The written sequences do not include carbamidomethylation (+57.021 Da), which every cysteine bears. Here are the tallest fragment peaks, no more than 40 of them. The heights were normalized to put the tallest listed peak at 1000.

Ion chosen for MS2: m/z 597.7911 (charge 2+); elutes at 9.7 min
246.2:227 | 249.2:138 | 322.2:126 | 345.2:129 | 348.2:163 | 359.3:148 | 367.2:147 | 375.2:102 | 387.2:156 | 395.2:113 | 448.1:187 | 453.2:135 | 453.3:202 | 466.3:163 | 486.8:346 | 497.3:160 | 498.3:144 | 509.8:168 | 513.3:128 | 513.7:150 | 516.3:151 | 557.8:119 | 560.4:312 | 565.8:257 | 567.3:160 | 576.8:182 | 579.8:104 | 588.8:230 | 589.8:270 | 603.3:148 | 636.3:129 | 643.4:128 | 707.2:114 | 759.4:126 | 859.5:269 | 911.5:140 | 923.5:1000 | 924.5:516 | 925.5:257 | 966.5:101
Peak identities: 246.2 [y2], 359.3 [y3], 387.2 [b4], 560.4 [y5], 588.8 [precursor-H2O^2+], 707.2 [y6], 923.5 [y8], 924.5 [y8 isotope]
Potential peptides: {"SAIDTM(ox)NSIAR": "firm, 99%"}
Modified residues: oxidation on M6
Calculated mass: 1193.5710 Da
Intensity explained: 34%
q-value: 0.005
Protein: V-type proton ATPase subunit B (VMA2, P16140)
Observed mass: 1193.568 Da
Peptide ends: one end was not made by the enzyme
Order taken from the database: S1-I3, N7-S8, A10-R11

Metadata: The analysed material came from Saccharomyces cerevisiae. Label-free proteomics of vacuoles isolated from wild-type and vps35Δ (retromer-deficient) Saccharomyces cerevisiae BY4741 cells harvested at stationary phase. The aim is to identify retromer cargoes that accumulate on vacuoles when retromer fails and that promote vacuolar membrane curvature linked to lipid droplet degradation. Experimental condition: strain: BY4741; material: isolated vacuoles; genotype: wild type; time: stationary phase. Protein digestion was performed with trypsin. Fragment tolerance: 0.5 m/z.